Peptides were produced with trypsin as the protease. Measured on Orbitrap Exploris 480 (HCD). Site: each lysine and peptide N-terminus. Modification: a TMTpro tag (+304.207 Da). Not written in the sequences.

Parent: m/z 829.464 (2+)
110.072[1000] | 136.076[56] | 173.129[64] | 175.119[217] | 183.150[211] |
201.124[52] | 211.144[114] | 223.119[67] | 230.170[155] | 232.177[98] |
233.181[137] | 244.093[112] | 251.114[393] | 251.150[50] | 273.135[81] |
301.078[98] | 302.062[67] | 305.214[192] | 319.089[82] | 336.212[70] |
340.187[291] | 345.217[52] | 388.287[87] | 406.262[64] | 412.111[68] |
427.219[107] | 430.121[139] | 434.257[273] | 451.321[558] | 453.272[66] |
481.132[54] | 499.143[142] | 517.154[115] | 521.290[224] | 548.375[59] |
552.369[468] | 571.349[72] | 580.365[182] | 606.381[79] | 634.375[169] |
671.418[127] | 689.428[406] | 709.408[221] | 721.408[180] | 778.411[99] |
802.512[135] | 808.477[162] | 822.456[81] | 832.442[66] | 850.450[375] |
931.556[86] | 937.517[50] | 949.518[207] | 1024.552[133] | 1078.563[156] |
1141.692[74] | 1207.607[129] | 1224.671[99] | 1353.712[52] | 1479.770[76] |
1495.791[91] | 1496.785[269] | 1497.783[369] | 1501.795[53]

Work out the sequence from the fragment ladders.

The neutral mass calculated from the precursor m/z 829.464 and charge 2+ is 1656.913 Da.

From a start of water plus a proton (19.018), the y ions read from the C-terminal end:
y1 451.321: +432.303 = K(+304.21)
y2 580.365: +129.044 = E
y3 709.408: +129.043 = E
y4 808.477: +99.069 = V
y5 937.517: +129.040 = E
y6 1024.552: +87.035 = S
y8 1224.671: +200.119 = a gap consistent with L/I + S, or T + V
Gap between the last y ion and the whole peptide (MH+): 433.25 = E with the terminal +304.21

b-ion series, N-terminus onward, starting at 1.007 (a proton):
b1 434.257: +433.250 = E with the terminal +304.21
b2 521.290: +87.033 = S
b3 634.375: +113.085 = L/I
b4 721.408: +87.033 = S
b5 850.450: +129.042 = E
b6 949.518: +99.068 = V
b7 1078.563: +129.045 = E
b8 1207.607: +129.044 = E
Whole peptide (MH+, less water) minus the last b ion: 432.30 = K(+304.21)

The peptide in the match is ESLSEVEEK, at 1656.907 Da by calculation. The steps do not tell L from I, so the letters chosen there are not shown by the ladders.

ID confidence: 0.99
Matched peaks: 451.321 y1; 850.450 b5; 434.257 b1; 521.290 b2; 709.408 y3; 949.518 b6; 305.214 intact tag; 580.365 y2; 721.408 b4; 634.375 b3; 808.477 y4; 1078.563 b7; 1024.552 y6; 1207.607 b8; 1224.671 y8; 822.456 a5; 606.381 a3; 832.442 b5-H2O; 406.262 a1; 937.517 y5